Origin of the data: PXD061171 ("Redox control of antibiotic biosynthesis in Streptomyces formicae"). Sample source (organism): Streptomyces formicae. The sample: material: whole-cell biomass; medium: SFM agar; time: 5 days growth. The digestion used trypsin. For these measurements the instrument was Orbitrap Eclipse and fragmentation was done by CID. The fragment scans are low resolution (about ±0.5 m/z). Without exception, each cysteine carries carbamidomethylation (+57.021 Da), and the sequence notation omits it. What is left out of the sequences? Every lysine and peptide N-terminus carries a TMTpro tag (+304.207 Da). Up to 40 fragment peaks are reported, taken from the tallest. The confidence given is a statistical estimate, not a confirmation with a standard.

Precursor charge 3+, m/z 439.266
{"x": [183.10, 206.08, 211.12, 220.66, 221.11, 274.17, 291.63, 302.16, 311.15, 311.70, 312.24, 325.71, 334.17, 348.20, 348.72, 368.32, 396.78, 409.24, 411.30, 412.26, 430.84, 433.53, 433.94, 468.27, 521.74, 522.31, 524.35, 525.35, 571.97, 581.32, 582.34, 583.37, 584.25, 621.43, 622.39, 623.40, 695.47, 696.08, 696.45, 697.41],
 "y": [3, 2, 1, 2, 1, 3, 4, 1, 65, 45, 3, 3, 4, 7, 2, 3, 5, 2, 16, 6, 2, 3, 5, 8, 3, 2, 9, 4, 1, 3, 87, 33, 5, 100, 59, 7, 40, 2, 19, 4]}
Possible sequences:
  YNIPIHVR | 99%
PTMs: only the fixed ones
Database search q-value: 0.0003
Matched peaks: 274.17 y2, 311.15 y5++, 396.78 b4++, 411.30 y3, 412.26 y3 M+1, 468.27 b1, 521.74 b6++, 524.35 y4, 525.35 y4 M+1, 582.34 b2, 583.37 b2 M+1, 621.43 y5, 695.47 b3